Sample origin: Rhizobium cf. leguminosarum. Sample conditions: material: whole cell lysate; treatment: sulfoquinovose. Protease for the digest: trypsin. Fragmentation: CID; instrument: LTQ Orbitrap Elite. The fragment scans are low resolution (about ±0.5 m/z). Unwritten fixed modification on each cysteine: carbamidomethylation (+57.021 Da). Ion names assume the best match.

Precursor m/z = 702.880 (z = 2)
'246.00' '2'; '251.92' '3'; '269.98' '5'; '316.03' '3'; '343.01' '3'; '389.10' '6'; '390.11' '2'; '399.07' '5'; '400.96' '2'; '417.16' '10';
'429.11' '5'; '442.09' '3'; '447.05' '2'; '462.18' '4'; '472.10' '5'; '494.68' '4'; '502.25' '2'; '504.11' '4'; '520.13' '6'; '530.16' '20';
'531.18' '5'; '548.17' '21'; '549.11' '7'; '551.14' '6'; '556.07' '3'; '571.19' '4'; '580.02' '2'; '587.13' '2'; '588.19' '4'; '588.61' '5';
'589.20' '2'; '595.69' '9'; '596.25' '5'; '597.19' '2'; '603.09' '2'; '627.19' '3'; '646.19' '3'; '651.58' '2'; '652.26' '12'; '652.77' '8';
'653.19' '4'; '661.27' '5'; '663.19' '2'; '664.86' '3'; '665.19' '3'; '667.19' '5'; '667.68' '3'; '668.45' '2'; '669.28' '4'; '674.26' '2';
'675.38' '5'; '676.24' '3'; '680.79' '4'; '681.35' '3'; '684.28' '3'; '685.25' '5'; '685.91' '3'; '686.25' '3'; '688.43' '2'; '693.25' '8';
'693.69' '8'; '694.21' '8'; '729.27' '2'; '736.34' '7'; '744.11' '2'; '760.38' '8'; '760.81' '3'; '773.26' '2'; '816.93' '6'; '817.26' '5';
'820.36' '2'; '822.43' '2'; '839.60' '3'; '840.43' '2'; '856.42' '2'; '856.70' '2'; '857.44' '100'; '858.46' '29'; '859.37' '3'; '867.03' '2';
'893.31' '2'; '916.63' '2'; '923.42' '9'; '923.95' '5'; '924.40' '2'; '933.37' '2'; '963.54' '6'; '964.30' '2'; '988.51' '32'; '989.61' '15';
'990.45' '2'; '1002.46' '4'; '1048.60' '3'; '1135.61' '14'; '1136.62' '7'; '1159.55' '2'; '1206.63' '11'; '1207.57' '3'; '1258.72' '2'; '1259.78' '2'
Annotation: 857.44 [y(9)], 988.51 [y(10)], 858.46 [y(9) isotope], 548.17 [b(5)], 530.16 [b(5)-H2O], 989.61 [y(10) isotope], 1135.61 [y(11)], 652.26 [y(13)++], 1206.63 [y(12)], 417.16 [b(4)], 693.69 [precursor-H2O++], 760.38 [y(8)], 1136.62 [y(11) isotope], 549.11 [b(5) isotope], 389.10 [a(4)], 520.13 [a(5)], 661.27 [y(7)], 399.07 [b(4)-H2O], 1207.57 [y(12) isotope], 627.19 [b(6)-H2O], 1159.55 [b(12)], 1258.72 [b(13)], 1259.78 [b(13) isotope]
Candidate peptides:
- TPAFMPVGTVGTVK: 99%
PTMs: none | Elemental formula: C64H105N15O18S | Monoisotopic mass: 1403.7483 Da | Intensity explained: 55% | Bonds covered: 9 of 13 | Observed mass: 1403.745 Da | Residues whose order the peaks leave open: G8-T12